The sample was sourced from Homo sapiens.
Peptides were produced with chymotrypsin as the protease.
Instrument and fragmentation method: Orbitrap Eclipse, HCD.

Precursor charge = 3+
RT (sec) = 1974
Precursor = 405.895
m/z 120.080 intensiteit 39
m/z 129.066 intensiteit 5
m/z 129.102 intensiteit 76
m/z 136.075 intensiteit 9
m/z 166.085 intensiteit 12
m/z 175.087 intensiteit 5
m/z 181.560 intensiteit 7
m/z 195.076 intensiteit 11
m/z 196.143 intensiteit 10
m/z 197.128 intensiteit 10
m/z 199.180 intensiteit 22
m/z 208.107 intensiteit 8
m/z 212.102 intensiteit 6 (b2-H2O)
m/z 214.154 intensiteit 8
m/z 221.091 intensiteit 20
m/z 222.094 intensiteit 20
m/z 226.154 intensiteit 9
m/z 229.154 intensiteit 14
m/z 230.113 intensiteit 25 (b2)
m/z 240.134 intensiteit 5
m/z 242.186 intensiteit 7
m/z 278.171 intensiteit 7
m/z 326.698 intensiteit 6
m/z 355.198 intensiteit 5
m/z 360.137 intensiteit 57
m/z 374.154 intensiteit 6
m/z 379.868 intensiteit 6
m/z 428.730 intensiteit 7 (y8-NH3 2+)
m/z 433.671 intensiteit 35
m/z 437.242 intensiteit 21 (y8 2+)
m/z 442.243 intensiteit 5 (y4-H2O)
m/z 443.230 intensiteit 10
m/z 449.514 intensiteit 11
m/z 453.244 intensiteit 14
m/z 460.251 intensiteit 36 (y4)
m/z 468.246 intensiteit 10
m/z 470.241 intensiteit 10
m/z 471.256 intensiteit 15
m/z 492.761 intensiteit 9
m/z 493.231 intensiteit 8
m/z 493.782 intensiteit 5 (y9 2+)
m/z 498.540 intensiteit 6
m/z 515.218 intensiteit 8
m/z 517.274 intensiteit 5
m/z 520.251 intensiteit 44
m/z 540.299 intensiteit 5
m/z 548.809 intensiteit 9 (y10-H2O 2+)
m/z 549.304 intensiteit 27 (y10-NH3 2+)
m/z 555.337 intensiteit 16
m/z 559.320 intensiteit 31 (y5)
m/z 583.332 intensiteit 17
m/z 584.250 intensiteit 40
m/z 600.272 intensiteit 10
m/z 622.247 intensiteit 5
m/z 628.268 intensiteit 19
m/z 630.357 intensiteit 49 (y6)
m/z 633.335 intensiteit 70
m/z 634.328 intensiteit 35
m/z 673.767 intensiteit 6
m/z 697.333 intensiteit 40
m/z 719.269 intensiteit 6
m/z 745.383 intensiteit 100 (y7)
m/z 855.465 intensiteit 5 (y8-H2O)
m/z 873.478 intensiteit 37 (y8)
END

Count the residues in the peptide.
11 residues.

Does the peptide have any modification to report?
No, there is none to report.

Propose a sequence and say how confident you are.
{"TQIKDAVRDGL": "very high, 99%"}

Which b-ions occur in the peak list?
b2.

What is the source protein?
T-complex protein 1 subunit zeta (CCT6A, P40227), residues 385 to 395.

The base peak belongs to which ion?
m/z 745.383: y7, the last 7 residues (DAVRDGL), charge 1+.